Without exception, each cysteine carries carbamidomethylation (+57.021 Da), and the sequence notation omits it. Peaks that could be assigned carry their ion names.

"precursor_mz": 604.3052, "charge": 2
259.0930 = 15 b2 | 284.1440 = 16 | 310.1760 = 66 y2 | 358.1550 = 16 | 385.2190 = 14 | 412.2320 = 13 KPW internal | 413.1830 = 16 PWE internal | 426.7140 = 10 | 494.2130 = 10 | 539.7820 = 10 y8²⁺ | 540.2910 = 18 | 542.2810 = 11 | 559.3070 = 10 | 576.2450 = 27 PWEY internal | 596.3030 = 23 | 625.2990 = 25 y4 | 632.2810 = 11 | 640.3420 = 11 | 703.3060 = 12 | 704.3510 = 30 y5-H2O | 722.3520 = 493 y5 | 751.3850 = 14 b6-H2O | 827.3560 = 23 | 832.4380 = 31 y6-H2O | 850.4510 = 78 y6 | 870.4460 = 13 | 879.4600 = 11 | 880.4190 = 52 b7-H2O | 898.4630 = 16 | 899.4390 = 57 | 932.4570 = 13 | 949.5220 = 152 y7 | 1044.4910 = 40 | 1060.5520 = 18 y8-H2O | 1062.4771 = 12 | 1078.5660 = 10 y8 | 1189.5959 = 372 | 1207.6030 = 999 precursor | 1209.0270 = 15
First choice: EEVKPWEYK (almost certain)
Theoretical neutral mass: 1206.5921 Da; Precursor mass error: +3.1 ppm; Matched intensity: 74%; Bond coverage: 6 of 8; Precursor neutral mass: 1206.596 Da; Order taken from the database: W6-E7, Y8-K9

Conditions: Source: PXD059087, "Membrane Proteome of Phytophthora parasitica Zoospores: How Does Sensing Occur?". The sample is from Phytophthora nicotianae. Sample conditions: material: zoospore flagella membrane fraction; time: zoospore stage; medium: V8 liquid medium, then 2% water agar for 7 days, zoospores released in water; extract: membrane-enriched (Mem-PER), SDS-PAGE gel band in-gel tryptic digest. The protease here was trypsin. Acquired on timsTOF Pro.